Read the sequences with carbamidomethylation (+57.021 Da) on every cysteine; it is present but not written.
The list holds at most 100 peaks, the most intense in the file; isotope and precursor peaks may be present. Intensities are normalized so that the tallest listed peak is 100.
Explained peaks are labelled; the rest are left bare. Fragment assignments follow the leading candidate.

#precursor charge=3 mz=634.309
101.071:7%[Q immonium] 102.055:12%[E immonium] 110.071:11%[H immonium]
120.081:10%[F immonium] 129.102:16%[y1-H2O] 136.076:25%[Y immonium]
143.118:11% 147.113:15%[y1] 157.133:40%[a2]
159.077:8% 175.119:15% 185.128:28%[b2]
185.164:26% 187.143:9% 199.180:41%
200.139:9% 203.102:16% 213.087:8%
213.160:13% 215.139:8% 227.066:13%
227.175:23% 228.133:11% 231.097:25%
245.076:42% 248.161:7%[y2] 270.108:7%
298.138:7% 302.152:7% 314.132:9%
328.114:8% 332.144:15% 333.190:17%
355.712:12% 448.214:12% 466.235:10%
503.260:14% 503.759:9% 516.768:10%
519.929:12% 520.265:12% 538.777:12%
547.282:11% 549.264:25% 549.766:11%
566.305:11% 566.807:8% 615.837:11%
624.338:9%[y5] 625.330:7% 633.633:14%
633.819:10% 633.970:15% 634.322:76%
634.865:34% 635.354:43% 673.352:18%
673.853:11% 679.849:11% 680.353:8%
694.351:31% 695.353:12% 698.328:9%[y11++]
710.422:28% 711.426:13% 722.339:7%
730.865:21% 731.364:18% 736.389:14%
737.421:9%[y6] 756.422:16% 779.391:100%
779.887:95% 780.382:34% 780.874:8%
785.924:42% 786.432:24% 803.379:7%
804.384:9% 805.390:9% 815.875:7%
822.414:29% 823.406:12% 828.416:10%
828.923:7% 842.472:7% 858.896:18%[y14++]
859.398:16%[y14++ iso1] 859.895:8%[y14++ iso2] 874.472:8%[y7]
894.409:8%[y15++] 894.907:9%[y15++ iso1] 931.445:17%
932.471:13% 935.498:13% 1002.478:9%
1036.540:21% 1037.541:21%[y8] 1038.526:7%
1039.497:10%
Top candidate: LASAYNEDYHIFQTTK
ID confidence: high
Mods: none
Calculated monoisotopic mass: 1899.9003 Da
Measured neutral mass: 1899.905 Da
Stretches of unproven order: S3-Y5, N6-D8, F12-T14
Probably mixed in: TETLQFVDTGR, 2+, precursor 633.82. Ions: 175.119 y1; 231.097 b2; 332.144 b3; 333.190 y3; 448.214 y4; 547.282 y5; 694.351 y6; 822.414 y7; 935.498 y8; 1036.540 y9

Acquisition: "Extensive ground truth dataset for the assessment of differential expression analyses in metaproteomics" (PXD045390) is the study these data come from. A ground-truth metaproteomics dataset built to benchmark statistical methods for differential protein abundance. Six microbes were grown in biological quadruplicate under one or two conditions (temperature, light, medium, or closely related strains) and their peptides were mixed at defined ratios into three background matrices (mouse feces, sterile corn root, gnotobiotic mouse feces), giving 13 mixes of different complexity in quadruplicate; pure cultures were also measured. Enzyme used for proteolysis: trypsin. The fragmentation method was HCD, and the measurements were made on Orbitrap Exploris 480.